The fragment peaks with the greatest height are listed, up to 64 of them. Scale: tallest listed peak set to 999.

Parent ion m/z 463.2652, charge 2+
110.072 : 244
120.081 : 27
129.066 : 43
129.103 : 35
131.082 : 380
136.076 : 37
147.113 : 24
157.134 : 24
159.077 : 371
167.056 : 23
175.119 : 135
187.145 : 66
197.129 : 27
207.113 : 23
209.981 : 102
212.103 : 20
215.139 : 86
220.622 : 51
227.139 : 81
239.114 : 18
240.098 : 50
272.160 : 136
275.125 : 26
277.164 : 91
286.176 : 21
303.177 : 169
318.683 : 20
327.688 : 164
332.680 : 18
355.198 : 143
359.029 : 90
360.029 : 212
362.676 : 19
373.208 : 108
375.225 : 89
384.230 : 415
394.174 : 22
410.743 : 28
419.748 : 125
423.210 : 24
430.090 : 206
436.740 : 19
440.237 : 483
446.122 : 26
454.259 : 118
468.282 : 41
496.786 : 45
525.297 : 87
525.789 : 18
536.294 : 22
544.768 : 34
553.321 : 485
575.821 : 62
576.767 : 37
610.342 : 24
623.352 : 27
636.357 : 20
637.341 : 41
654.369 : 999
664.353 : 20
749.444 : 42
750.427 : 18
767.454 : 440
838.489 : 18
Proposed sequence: SALTIHQR - 0.65; alternatively SALTLHQR - 0.35
Precursor neutral mass: 924.516 Da
Peak annotations (best match): imm. H = 110.072 | a2 = 131.082 | b2 = 159.077 | y1 = 175.119 | int(LT-28) = 187.145 | int(LT-18) = 197.129 | int(LT) = 215.139 | b3 = 272.160 | y4^2 = 277.164 | int(ALT) = 286.176 | y2 = 303.177 | y5-18^2 = 318.683 | y5^2 = 327.688 | b4-18 = 355.198 | b4 = 373.208 | y6-18^2 = 375.225 | y6^2 = 384.230 | y7-18^2 = 410.743 | y7^2 = 419.748 | y3-17 = 423.210 | y3 = 440.237 | p-18^2 = 454.259 | b5-18 = 468.282 | y4-17 = 536.294 | y4 = 553.321 | b6 = 623.352 | y5-18 = 636.357 | y5-17 = 637.341 | y5 = 654.369 | y6-18 = 749.444 | y6-17 = 750.427 | y6 = 767.454 | y7 = 838.489

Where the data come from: Organism(s): Homo sapiens. The sample: strain: U2OS; material: cells; method: Q Exactive HF; fraction: F4. Proteins were proteolysed with trypsin. Fragmentation used: HCD.